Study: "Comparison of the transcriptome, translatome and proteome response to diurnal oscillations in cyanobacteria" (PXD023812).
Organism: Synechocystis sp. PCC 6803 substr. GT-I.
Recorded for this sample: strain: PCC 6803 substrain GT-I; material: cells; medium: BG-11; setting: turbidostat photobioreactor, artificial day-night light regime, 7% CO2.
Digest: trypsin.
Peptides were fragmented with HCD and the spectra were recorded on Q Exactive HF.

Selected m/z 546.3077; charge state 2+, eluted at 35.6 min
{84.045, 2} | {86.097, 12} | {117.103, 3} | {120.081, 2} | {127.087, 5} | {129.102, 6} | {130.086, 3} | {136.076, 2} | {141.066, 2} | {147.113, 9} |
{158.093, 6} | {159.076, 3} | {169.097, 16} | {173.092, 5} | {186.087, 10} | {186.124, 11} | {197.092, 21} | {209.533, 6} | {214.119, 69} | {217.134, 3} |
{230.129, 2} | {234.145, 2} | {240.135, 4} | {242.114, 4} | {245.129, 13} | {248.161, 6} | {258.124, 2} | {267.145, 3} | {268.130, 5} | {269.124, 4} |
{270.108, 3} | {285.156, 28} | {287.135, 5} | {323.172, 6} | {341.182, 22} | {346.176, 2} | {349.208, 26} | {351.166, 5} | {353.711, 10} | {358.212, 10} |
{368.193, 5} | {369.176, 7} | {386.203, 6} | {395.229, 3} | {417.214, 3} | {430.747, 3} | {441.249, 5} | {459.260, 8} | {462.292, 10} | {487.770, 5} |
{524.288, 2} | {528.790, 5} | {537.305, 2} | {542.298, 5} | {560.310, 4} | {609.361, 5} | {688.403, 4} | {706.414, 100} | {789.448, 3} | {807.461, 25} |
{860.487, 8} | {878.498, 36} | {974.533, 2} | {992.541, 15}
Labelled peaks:
147.11: y1 +K
248.16: y2 +T
349.21: y3 +T
462.29: y4 +I
609.36: y5 +F
706.41: y6 +P
353.71: y6(2+)
807.46: y7 +T
878.50: y8 +A
992.54: y9 +N
214.12: b2 +VN
285.16: b3 +A
386.20: b4 +T
129.10: y1-H2O
130.09: y1-NH3
688.40: y6-H2O
789.45: y7-H2O
395.23: y7-H2O(2+)
860.49: y8-H2O
430.75: y8-H2O(2+)
974.53: y9-H2O
487.77: y9-H2O(2+)
197.09: b2-NH3
267.15: b3-H2O
268.13: b3-NH3
368.19: b4-H2O
369.18: b4-NH3
186.12: a2
537.31: p-H2O(2+)
158.09: NA-CO internal
173.09: AT internal
186.09: NA internal
217.13: PF-CO internal
245.13: PF internal
269.12: NAT-H2O internal
287.14: NAT internal
346.18: TPF internal
358.21: PFI internal
417.21: ATPF internal
459.26: TPFI internal
560.31: PFITT internal
86.10: immonium L/I
120.08: immonium F
ID: VNATPFITTK
Probability correct: 99%
Runners-up: nothing close
Modified residues: none
Explained intensity: 83%
Backbone bonds with an ion: 9 of 9
Protein: Glutamate-1-semialdehyde 2,1-aminomutase (hemL, Q55665)
Protein positions: 2-11
Observed mass: 1090.601 Da